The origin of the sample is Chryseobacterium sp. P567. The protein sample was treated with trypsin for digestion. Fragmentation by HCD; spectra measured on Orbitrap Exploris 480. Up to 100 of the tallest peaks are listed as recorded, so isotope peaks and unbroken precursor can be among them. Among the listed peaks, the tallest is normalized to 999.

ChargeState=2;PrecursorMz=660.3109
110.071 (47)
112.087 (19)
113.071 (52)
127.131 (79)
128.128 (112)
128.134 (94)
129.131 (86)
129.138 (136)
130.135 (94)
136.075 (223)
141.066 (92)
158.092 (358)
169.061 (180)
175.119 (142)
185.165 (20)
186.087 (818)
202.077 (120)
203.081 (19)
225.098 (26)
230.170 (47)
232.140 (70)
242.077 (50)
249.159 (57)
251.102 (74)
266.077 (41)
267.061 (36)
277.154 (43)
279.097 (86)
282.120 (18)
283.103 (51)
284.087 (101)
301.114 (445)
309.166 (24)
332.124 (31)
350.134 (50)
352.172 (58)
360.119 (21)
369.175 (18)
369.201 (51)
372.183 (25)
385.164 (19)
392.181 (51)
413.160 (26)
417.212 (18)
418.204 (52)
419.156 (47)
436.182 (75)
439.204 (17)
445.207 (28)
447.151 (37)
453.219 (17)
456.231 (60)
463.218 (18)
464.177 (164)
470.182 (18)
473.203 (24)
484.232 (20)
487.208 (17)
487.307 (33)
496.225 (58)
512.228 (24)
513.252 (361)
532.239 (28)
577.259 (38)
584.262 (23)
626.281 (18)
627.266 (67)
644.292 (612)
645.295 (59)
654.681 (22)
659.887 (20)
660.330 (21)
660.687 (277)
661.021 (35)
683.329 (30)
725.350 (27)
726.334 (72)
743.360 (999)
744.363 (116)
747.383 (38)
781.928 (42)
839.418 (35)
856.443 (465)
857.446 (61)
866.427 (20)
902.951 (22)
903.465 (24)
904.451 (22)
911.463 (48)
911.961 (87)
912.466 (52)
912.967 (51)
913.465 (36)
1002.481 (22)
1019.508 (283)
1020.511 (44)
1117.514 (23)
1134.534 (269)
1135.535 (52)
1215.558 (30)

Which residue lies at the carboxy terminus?
Residue: arginine (R).

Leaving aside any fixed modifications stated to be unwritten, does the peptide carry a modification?
No, none to report.

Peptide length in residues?
It has 12 residues.

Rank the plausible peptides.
{"NADYIVMGSHGR": "firm"}

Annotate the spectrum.
mz,ion
175.12,y1
232.14,y2
369.20,y3
456.23,y4
513.25,y5
644.29,y6
743.36,y7
372.18,y7++
856.44,y8
1019.51,y9
1134.53,y10
186.09,b2
301.11,b3
464.18,b4
577.26,b5
352.17,y3-NH3
439.20,y4-NH3
496.23,y5-NH3
626.28,y6-H2O
627.27,y6-NH3
725.35,y7-H2O
726.33,y7-NH3
839.42,y8-NH3
1002.48,y9-NH3
1117.51,y10-NH3
169.06,b2-NH3
283.10,b3-H2O
284.09,b3-NH3
447.15,b4-NH3
158.09,a2
436.18,a4
225.10,internal-SH
249.16,internal-YI-CO
251.10,internal-DY-CO
277.15,internal-YI
279.10,internal-DY
282.12,internal-GSH
350.13,internal-ADY
392.18,internal-DYI
413.16,internal-MGSH
463.22,internal-ADYI
110.07,imm. H
112.09,imm. R-NH3
136.08,imm. Y
127.13,tag reporter
128.13,tag reporter
128.13,tag reporter
129.13,tag reporter
129.14,tag reporter
130.14,tag reporter
645.30,y6 isotope
744.36,y7 isotope
857.45,y8 isotope
1020.51,y9 isotope
1135.54,y10 isotope

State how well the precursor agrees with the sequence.
Theoretical m/z = 660.3117, thus error = -1.2 ppm.

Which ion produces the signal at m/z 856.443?
For m/z 856.443, the assignment is y8: the last 8 residues (IVMGSHGR), charge 1+.

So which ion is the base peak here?
m/z 743.360 is due to y7, that is, the last 7 residues (VMGSHGR), charge 1+.

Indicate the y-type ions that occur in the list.
y1, y2, y3, y4, y5, y6, y7, y8, y9 and y10.